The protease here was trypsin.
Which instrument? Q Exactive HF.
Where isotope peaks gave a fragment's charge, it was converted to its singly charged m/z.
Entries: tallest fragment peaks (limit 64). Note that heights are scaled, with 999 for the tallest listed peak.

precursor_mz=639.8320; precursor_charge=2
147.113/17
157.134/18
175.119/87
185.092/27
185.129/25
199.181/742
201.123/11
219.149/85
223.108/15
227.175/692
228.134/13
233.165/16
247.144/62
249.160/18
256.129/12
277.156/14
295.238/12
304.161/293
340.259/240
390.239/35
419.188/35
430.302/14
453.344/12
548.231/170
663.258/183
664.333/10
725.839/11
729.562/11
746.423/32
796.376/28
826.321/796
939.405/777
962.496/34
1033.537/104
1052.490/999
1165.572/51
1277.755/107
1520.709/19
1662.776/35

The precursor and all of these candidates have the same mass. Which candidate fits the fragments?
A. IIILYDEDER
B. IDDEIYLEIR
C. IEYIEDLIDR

It's A: IIILYDEDER.

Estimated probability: 99%
Matched peaks:
mz,ion
175.119,y1
199.181,a2
227.175,b2
249.160,internal LY-CO
277.156,internal LY
304.161,y2
340.259,b3
390.239,internal ILY
419.188,y3
453.344,b4
548.231,y4
663.258,y5
826.321,y6
939.405,y7
1052.490,y8
1165.572,y9